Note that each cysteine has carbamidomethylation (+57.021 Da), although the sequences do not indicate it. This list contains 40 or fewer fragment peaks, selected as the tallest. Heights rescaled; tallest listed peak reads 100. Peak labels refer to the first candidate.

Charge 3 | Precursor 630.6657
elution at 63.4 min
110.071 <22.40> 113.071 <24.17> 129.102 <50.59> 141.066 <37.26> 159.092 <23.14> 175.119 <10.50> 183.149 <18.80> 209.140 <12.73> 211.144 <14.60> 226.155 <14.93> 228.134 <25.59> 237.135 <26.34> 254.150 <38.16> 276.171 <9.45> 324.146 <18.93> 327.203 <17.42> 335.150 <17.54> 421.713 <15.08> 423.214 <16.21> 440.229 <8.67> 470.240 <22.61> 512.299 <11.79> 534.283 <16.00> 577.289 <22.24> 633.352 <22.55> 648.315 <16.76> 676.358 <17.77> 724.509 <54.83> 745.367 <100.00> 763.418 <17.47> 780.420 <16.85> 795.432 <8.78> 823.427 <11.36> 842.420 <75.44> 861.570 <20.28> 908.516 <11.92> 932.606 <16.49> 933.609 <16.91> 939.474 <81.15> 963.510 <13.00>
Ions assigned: 175.12 (y1 +R); 335.15 (y2 +C); 648.32 (y5 +ALE); 745.37 (y6 +P); 842.42 (y7 +P); 421.71 (y7 2+); 939.47 (y8 +P); 470.24 (y8 2+); 534.28 (y9 2+ +K); 141.07 (b1 +(carb)-P); 254.15 (b2 +L); 440.23 (b3 +W); 577.29 (b4 +H); 676.36 (b5 +V); 823.43 (b6 +F); 113.07 (a1); 226.16 (a2); 795.43 (a6); 209.14 (int HV-CO); 237.14 (int HV); 276.17 (int FK); 324.15 (int WH); 423.21 (int WHV); 512.30 (int HVFK); 110.07 (immonium H); 159.09 (immonium W)
Proposed peptide: (carb)-PLWHVFKPPPALECR
Certainty: 99%
Competing matches: none in contention
Chemical formula: C89H132N24O20S | Calculated mass: 1888.9770 Da | Protein's organism: Homo sapiens | Order not fixed by the main ion series: A11-E13

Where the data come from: Sample organism: Homo sapiens. Conditions of this sample: clinical group: histologically normal; time: adult; material: CD4+ T cells; extract: basic reversed-phase peptide fractionation; method: basic reversed-phase fractionation, LTQ Orbitrap Velos; fraction: 04. Enzymatic digestion was performed using trypsin. Which fragmentation method? HCD.